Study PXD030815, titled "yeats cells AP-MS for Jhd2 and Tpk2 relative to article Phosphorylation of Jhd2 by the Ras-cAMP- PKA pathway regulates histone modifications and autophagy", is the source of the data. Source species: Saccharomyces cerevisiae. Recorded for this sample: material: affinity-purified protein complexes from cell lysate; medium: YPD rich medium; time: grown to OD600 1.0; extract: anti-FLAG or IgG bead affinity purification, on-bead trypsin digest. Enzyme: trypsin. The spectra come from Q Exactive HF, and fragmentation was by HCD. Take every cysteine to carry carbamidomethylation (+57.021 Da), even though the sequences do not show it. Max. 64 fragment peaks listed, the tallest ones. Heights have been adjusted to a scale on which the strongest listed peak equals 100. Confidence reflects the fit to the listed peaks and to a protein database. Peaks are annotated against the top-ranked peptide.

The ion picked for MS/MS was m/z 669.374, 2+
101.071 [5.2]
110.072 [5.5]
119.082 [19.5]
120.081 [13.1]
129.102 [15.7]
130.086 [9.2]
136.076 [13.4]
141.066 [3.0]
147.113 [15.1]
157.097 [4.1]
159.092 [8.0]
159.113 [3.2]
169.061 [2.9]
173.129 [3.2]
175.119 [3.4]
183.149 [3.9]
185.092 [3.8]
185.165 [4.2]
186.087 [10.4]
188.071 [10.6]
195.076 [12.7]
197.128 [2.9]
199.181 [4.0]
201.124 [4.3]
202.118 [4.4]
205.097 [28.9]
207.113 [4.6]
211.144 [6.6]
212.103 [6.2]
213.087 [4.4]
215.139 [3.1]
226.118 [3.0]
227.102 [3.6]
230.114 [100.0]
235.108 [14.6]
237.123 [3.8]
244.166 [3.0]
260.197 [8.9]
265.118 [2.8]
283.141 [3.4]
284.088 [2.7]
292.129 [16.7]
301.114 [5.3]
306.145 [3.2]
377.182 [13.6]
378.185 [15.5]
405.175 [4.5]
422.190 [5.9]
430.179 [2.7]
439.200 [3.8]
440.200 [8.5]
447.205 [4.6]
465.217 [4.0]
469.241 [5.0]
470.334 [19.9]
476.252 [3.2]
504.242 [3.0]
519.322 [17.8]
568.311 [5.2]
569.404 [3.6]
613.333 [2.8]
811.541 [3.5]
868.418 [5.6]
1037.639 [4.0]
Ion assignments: y1 = 147.11, y2 = 260.20, y4 = 470.33, y5 = 569.40, y7 = 811.54, y9 = 1037.64, y9++ = 519.32, b2 = 186.09, b3 = 301.11, b8 = 868.42, y1-H2O = 129.10, y1-NH3 = 130.09, b2-NH3 = 169.06, b3-NH3 = 284.09, int PENK = 469.24, int PENKV = 568.31
ID: ANDPENKVPLIK
Match probability: 99%
Runners-up: none found
Modifications: none; Chemical formula: C59H100N16O19; Explained intensity: 25%; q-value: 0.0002; From protein: Small ribosomal subunit protein eS12 (RPS12, P48589); Organism: Saccharomyces cerevisiae; Specificity: one end was not made by the enzyme